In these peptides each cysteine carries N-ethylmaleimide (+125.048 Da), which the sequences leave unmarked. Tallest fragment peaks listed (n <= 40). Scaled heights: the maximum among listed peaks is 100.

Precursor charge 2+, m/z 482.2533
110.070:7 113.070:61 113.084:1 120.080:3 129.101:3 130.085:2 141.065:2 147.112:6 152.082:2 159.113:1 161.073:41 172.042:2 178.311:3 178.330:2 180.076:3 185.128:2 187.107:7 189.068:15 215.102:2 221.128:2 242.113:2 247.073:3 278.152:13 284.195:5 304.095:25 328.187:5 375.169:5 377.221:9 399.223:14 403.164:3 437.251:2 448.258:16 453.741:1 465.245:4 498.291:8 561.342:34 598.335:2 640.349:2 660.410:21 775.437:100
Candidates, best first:
1. GMDVLAVMK (0.99)
Chemical formula: C41H74N10O12S2
Theoretical neutral mass: 962.4929 Da
Error: -0.9 ppm
Cleavages seen: 8 of 8
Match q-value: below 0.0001
Neutral mass: 962.492 Da
Termini: one end was not made by the enzyme
Order not shown by the fragments: none
Ions assigned:
147.11: y1
278.15: y2
377.22: y3
448.26: y4
561.34: y5
660.41: y6
775.44: y7
453.74: y8++
189.07: b2
304.10: b3
403.16: b4
129.10: y1-H2O
130.09: y1-NH3
161.07: a2
375.17: a4
185.13: int LA
187.11: int DV-CO
215.10: int DV
247.07: int MD
284.20: int VLA
328.19: int DVL
399.22: int DVLA

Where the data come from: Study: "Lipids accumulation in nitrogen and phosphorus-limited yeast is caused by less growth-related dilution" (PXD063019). Species listed for the study: Yarrowia lipolytica and Rhodotorula toruloides. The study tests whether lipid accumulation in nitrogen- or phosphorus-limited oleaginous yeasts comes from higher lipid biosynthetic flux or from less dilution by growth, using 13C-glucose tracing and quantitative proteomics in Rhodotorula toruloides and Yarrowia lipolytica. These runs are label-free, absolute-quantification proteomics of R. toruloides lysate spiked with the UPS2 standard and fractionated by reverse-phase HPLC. Sample conditions: strain: IFO0880; material: cells; method: label-free data-dependent acquisition, Orbitrap Fusion Lumos. Peptides were produced with trypsin as the protease. Fragmentation = HCD.